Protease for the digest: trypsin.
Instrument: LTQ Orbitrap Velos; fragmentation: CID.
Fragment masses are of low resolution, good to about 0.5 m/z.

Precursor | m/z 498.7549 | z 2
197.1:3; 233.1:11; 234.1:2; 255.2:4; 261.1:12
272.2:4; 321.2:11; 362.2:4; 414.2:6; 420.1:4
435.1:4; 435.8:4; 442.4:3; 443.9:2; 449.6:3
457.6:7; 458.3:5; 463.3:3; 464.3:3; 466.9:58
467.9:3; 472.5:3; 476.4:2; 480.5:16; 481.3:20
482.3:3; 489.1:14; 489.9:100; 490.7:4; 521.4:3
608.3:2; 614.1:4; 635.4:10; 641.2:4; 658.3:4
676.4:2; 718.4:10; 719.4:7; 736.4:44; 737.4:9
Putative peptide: M(+15.99)LTNTVSSK, 0.99
PTMs: oxidation on M1
Formula: C40H73N11O16S
Backbone bonds with an ion: 4 of 8
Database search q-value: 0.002
Marked peaks: a2 = 233.1, b2 = 261.1, y3 = 321.2, b3 = 362.2, p-H2O^2 = 489.9, y5 = 521.4, y6 = 635.4, b6-H2O = 658.3, b6 = 676.4, y7-H2O = 718.4, y7 = 736.4, y7 13C = 737.4